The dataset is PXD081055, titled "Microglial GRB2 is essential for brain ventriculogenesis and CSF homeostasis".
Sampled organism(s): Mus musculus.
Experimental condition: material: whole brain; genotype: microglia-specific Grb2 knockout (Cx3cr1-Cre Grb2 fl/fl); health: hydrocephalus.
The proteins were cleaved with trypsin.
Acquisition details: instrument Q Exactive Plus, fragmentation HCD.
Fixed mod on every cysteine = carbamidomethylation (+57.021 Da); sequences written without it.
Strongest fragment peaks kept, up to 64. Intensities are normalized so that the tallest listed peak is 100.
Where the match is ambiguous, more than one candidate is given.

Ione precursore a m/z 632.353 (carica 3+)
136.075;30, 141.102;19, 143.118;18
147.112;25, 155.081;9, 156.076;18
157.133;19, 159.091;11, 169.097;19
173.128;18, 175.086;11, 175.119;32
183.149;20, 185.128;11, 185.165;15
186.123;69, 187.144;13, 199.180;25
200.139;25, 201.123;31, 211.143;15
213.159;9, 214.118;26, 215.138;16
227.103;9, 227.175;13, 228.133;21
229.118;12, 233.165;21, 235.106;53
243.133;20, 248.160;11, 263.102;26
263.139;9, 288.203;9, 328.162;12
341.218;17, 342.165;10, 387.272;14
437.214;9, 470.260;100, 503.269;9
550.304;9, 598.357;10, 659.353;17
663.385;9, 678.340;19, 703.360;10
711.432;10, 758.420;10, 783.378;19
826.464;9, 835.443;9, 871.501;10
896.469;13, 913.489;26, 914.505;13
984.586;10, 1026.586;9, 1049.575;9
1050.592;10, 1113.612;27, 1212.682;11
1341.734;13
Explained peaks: 147.11 y1, 470.26 y4, 598.36 y5, 711.43 y6, 826.46 y7, 913.49 y8, 1026.59 y9, 1113.61 y10, 1212.68 y11, 1341.73 y12, 214.12 b2, 328.16 b3, 896.47 y8-NH3, 186.12 a2, 341.22 internal-NLI
Peptide: NVNLIEVSLSDLKPPEK (prob. 0.99)
Calculated mass: 1894.0411 Da; Intensity explained: 32%; Bond coverage: 12 of 16; Precursor neutral mass: 1894.037 Da; Residues the ladder does not order: N1-V2, P14-E16